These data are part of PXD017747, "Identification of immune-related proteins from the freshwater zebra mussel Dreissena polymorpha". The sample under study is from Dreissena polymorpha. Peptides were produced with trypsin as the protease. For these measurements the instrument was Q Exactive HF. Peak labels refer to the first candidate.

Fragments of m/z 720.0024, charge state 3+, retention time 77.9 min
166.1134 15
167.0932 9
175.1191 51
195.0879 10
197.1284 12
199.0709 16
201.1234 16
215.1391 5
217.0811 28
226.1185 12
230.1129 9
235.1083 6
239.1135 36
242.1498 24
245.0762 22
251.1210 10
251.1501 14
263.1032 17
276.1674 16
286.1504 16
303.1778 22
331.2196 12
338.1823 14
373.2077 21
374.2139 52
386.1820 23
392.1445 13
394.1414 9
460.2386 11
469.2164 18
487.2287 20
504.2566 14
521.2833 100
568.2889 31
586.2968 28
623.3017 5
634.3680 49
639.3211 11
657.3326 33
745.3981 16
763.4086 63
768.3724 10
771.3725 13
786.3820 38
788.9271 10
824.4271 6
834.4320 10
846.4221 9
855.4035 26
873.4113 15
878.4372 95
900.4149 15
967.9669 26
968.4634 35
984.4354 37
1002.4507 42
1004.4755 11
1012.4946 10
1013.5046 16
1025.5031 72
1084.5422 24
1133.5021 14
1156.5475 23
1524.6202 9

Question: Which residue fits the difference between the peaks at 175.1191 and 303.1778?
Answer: Measured gap 128.0587 versus residue mass 128.0586: a match to glutamine (Q).

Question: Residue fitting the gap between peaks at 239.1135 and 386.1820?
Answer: The gap equals 147.0685 and corresponds to phenylalanine (F), which has a residue mass of 147.0684.

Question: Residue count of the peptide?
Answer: Its length is 18 residues.

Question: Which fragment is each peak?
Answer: 175.1191 is y(1); 199.0709 is internal ES-H2O; 201.1234 is internal TV; 217.0811 is internal ES; 235.1083 is internal FD-CO; 239.1135 is b(2); 245.0762 is internal DE; 263.1032 is internal FD; 286.1504 is y(2)-NH3; 303.1778 is y(2); 373.2077 is y(6)-H2O++; 374.2139 is y(3); 386.1820 is b(3); 392.1445 is internal FDE; 394.1414 is internal MFD; 469.2164 is b(4)-H2O; 487.2287 is b(4); 504.2566 is y(4)-NH3; 521.2833 is y(4); 568.2889 is b(5)-H2O; 586.2968 is b(5); 634.3680 is y(5); 639.3211 is b(6)-H2O; 657.3326 is b(6); 745.3981 is y(6)-H2O; 763.4086 is y(6); 768.3724 is b(7)-H2O; 786.3820 is b(7); 855.4035 is b(8)-H2O; 873.4113 is b(8); 878.4372 is y(7); 984.4354 is b(9)-H2O; 1002.4507 is b(9); 1025.5031 is y(8); 1133.5021 is b(10); 1156.5475 is y(9); 1524.6202 is b(13)

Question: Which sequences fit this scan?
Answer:
1. THFTVAESEMFDEIFAQR [99%]

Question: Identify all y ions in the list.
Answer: y1, y2, y3, y4, y5, y6, y7, y8 and y9.